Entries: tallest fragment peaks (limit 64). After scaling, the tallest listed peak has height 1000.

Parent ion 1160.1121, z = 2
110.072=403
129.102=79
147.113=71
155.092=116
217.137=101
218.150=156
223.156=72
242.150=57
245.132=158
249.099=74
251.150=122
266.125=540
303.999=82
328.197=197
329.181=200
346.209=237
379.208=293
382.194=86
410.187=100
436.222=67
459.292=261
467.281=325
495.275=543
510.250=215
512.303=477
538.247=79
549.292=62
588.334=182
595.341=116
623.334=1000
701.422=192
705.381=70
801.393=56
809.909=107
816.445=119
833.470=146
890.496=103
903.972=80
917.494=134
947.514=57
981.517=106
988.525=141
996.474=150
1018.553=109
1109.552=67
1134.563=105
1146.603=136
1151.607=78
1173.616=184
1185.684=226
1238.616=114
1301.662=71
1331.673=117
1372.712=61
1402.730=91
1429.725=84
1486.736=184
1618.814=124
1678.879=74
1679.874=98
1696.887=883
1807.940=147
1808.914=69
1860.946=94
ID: IMIHQPLGGAQGQATDIEIQAK
Match confidence: 99%
Modifications: none
Matched intensity: 82%
Protein's organism: Helicobacter cinaedi
Measured neutral mass: 2318.210 Da
Stretches of unproven order: I1-M2, P6-L7, G12-Q13
What each peak is:
- imm(H), 110.072
- y1-H2O, 129.102
- y1, 147.113
- a2, 217.137
- y2, 218.150
- IH-CO internal, 223.156
- IQ internal, 242.150
- b2, 245.132
- IH internal, 251.150
- HQ internal, 266.125
- y3-H2O, 328.197
- y3-NH3, 329.181
- y3, 346.209
- IHQ internal, 379.208
- y4, 459.292
- a4, 467.281
- b4, 495.275
- MIHQ internal, 510.250
- y5, 588.334
- a5, 595.341
- b5, 623.334
- y6, 701.422
- b16-NH3^2+, 801.393
- b16^2+, 809.909
- y7, 816.445
- b7, 833.470
- b8, 890.496
- y18-H2O^2+, 903.972
- y8, 917.494
- b9, 947.514
- y19^2+, 981.517
- y9, 988.525
- b10, 1018.553
- b11, 1146.603
- p-NH3^2+, 1151.607
- y11, 1173.616
- y12, 1301.662
- b13, 1331.673
- y13, 1372.712
- b14, 1402.730
- y14, 1429.725
- y15, 1486.736
- b16, 1618.814
- y17-H2O, 1678.879
- y17-NH3, 1679.874
- y17, 1696.887
- y18-NH3, 1807.940
- b18, 1860.946

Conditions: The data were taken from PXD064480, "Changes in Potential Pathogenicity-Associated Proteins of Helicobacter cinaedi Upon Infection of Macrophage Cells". Derived from Helicobacter cinaedi CCUG 18818 = ATCC BAA-847. The sample: strain: ATCC BAA-847. Proteins were digested with trypsin. For these measurements the instrument was Q Exactive HF.